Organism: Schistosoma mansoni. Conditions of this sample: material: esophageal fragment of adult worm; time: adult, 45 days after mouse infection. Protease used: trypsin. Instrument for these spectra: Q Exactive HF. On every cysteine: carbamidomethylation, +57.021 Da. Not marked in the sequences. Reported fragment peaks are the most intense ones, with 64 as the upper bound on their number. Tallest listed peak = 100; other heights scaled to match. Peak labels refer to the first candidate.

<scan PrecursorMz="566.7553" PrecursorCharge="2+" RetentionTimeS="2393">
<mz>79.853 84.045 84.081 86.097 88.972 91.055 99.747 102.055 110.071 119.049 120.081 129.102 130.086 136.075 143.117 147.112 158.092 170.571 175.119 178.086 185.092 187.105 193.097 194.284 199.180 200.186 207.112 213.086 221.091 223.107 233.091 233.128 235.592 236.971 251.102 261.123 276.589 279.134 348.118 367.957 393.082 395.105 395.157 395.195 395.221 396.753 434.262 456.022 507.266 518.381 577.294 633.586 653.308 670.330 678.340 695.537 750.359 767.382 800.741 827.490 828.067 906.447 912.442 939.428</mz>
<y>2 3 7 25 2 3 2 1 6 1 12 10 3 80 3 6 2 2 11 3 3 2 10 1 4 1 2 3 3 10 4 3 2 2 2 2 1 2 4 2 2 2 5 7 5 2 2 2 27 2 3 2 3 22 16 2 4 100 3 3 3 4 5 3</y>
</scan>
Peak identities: y1 at 175.12, y4 at 507.27, y5 at 670.33, y6 at 767.38, b2 at 251.10, y1-NH3 at 158.09, y5-NH3 at 653.31, y6-NH3 at 750.36, b2-H2O at 233.09, b3-H2O at 348.12, a2 at 223.11, internal-DP-CO at 185.09, internal-YG-CO at 193.10, internal-DP at 213.09, internal-YG at 221.09, internal-PY-CO at 233.13, internal-PY at 261.12, imm Q-NH3 at 84.05, imm F at 120.08, imm Y at 136.08
Best candidate: YSDPYGFQR
Estimated probability: 99%
Modified residues: none | Elemental formula: C52H69N13O16 | Calculated monoisotopic mass: 1131.4985 Da | Explained intensity: 65% | Bond coverage: 5 of 8 | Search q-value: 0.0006 | Protein: YTH domain-containing protein (A0A3Q0KN77) | Observed mass: 1131.496 Da | Order taken from the database: Y1-S2, G6-Q8